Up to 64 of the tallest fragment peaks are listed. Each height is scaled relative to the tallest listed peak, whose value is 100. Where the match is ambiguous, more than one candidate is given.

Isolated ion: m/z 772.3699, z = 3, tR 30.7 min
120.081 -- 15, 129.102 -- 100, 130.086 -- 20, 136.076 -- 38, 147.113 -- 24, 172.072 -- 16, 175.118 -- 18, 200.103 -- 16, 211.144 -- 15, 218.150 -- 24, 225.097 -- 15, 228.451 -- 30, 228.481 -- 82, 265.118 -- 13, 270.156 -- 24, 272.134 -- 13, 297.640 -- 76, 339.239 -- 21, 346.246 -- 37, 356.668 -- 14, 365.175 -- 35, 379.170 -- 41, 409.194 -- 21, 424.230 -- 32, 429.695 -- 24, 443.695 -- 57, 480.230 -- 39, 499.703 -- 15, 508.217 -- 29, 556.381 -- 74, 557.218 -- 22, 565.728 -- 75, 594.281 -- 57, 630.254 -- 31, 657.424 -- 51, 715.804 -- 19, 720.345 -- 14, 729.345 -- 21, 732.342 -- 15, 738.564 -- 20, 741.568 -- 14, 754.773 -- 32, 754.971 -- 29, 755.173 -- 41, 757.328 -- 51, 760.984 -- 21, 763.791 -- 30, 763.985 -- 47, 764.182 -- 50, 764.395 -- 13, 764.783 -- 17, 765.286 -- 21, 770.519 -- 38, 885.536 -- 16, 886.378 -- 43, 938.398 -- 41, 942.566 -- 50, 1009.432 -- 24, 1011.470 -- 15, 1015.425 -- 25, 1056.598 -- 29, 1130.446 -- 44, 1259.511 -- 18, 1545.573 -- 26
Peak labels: 129.102 is y1-H2O | 297.640 is b5^2 | 565.728 is b9^2 | 556.381 is y5 | 594.281 is b5 | 443.695 is b7^2 | 757.328 is b6 | 657.424 is y6 | 942.566 is y9 | 1130.446 is b9 | 886.378 is b7 | 379.170 is b6^2 | 480.230 is b4 | 770.519 is y7 | 136.076 is immonium Y | 346.246 is y3 | 630.254 is b10^2 | 1056.598 is y10 | 508.217 is b8^2 | 1545.573 is b13 | 1015.425 is b8 | 147.113 is y1 | 218.150 is y2 | 557.218 is b9-NH3^2 | 729.345 is a6 | 409.194 is b3 | 765.286 is b13-NH3^2 isotope | 339.239 is internal PIK | 130.086 is y1-NH3 | 1259.511 is b10 | 764.783 is b13-NH3^2 | 885.536 is y8 | 172.072 is internal NG | 499.703 is b8-NH3^2 | 211.144 is internal PI | 272.134 is b2
Likeliest peptide: RDHANYEEDENGDITPIKAK (99%)
PTMs: none | Calculated monoisotopic mass: 2314.0826 Da | Precursor mass error: +2.3 ppm | Cleavages seen: 17 of 19 | From protein: M-phase phosphoprotein 6 (MPHOSPH6, Q99547) | Protein's organism: Homo sapiens | Precursor neutral mass: 2314.088 Da

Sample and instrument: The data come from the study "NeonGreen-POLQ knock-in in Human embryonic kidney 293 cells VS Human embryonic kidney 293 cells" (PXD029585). Sample from Homo sapiens. Experimental condition: strain: HEK-293T; material: nuclear extract; extract: mNeonGreen-Trap immunoprecipitation. The protein sample was treated with trypsin for digestion. Fragmentation was carried out by HCD, with Orbitrap Exploris 480 as the instrument.